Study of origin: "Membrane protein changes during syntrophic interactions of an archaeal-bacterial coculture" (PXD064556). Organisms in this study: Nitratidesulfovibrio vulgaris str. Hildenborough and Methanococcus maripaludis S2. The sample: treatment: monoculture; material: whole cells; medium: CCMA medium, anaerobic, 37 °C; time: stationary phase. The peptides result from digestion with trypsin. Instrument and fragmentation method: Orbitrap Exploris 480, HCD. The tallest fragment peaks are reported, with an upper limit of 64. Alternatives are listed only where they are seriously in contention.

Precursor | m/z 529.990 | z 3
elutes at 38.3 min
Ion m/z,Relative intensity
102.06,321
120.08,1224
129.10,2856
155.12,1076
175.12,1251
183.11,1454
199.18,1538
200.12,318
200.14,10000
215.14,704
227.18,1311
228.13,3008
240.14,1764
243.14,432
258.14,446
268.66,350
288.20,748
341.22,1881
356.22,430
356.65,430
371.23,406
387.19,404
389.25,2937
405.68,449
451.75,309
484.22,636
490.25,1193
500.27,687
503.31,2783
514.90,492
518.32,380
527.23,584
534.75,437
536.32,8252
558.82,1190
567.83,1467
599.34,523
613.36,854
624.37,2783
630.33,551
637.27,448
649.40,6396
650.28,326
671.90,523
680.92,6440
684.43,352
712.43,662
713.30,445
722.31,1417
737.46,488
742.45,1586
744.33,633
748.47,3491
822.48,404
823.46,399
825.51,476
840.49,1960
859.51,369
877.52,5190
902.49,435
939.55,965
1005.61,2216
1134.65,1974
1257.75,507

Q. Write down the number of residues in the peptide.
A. It has 13 residues.

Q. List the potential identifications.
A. NLLLEKEVLFTLR
Est. probability: 0.99

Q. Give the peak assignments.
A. 102.06 -> imm. E; 120.08 -> imm. F; 175.12 -> y1; 199.18 -> int. LL-CO; 200.14 -> a2; 215.14 -> int. TL; 227.18 -> int. LL; 228.13 -> b2; 240.14 -> int. EK-H2O; 243.14 -> int. LE; 258.14 -> int. EK; 268.66 -> y4(2+); 288.20 -> y2; 341.22 -> b3; 356.22 -> b6(2+); 371.23 -> int. LEK; 387.19 -> int. EKE; 389.25 -> y3; 500.27 -> int. LEKE; 503.31 -> y8(2+); 536.32 -> y4; 558.82 -> y9-H2O(2+); 567.83 -> y9(2+); 624.37 -> y10(2+); 649.40 -> y5; 671.90 -> y11-H2O(2+); 680.92 -> y11(2+); 737.46 -> y12(2+); 748.47 -> y6; 823.46 -> b7-NH3; 840.49 -> b7; 859.51 -> y7-H2O; 877.52 -> y7; 939.55 -> b8; 1005.61 -> y8; 1134.65 -> y9

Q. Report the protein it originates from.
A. tRNA-guanine(15) transglycosylase (tgtA, Q6LZL5, Methanococcus maripaludis), residues 537 to 549.

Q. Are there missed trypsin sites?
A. 1 missed: after K6.

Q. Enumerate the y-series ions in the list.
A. y1, y2, y3, y4, y5, y6, y7, y8, y9, y10, y11 and y12.